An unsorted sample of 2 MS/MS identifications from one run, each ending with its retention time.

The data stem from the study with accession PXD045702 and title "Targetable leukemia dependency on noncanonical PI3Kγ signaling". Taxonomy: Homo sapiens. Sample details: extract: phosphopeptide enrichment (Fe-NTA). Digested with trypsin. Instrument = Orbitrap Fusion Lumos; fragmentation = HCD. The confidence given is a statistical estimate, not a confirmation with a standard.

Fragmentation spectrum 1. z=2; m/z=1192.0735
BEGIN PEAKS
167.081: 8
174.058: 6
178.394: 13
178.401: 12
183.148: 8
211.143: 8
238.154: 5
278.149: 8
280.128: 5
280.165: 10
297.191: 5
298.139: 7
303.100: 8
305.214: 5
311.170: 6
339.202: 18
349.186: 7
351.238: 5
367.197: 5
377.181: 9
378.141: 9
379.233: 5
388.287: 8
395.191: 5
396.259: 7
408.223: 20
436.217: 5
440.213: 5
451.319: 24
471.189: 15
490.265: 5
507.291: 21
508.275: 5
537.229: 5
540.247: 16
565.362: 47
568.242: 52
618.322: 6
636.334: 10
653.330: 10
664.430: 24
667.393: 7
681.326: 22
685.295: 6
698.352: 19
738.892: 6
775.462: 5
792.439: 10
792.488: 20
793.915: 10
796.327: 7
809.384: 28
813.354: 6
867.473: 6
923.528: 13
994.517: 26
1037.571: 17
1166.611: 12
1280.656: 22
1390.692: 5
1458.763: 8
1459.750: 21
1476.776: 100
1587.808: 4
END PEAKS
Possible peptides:
  (ac)-MEVS(ph)PLQPVNENMQVNK(tmtpro): confident
Identified fragments: b1 = 174.058 | internal PL-CO = 183.148 | internal PL = 211.143 | b2 = 303.100 | intact tag = 305.214 | internal PVN = 311.170 | internal PLQ = 339.202 | internal S(ph)PL = 378.141 | internal PVNE = 440.213 | y1 = 451.319 | b4-H3PO4 = 471.189 | y2 = 565.362 | b5-H3PO4 = 568.242 | y3 = 664.430 | b6-H3PO4 = 681.326 | internal PVNENM = 685.295 | y10(2+) = 738.892 | y4-NH3 = 775.462 | y4 = 792.488 | y11-H2O(2+) = 793.915 | b7-H3PO4 = 809.384 | y5 = 923.528 | y6 = 1037.571 | y7 = 1166.611 | y8 = 1280.656 | y10-H2O = 1458.763 | y10-NH3 = 1459.750 | y10 = 1476.776 | y11-NH3 = 1587.808
RT: 84.2 min

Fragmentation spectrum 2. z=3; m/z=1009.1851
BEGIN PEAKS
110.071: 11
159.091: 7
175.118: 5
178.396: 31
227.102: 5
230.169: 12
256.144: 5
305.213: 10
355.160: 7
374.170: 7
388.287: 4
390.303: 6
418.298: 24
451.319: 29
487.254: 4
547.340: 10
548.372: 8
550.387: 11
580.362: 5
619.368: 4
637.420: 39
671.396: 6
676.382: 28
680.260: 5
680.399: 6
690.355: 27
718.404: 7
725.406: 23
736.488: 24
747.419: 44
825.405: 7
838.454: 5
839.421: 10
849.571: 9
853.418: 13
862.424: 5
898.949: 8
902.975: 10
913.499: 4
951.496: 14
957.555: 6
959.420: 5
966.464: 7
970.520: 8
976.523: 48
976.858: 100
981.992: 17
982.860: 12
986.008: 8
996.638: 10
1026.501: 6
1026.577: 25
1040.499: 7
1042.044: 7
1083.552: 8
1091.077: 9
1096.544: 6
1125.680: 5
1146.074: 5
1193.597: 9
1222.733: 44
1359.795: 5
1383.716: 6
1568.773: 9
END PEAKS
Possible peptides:
  (tmtpro)-IEEAPLS(ph)PSENDHPEFIVSVK(tmtpro): confident
Identified fragments: Imm-H = 110.071 | internal PE = 227.102 | intact tag = 305.213 | internal PEF = 374.170 | a1 = 390.303 | b1 = 418.298 | y1 = 451.319 | internal PEFI = 487.254 | b2 = 547.340 | y2 = 550.387 | y3 = 637.420 | y9-H2O(2+) = 671.396 | b3 = 676.382 | internal PSENDH = 680.260 | y9(2+) = 680.399 | y4 = 736.488 | b4 = 747.419 | y5 = 849.571 | b13-H3PO4(2+) = 853.418 | y13(2+) = 902.975 | y14(2+) = 951.496 | b6 = 957.555 | b15-H3PO4(2+) = 966.464 | precursor-H3PO4(3+) = 976.523 | precursor-H3PO4(3+) iso1 = 976.858 | y15-H3PO4(2+) = 986.008 | y6 = 996.638 | b7-H3PO4 = 1026.577 | y17-H3PO4(2+) = 1091.077 | b17-H3PO4(2+) = 1096.544 | y7 = 1125.680 | b18-H3PO4(2+) = 1146.074 | y8 = 1222.733 | y9 = 1359.795 | b12-H3PO4 = 1568.773
RT: 98.8 min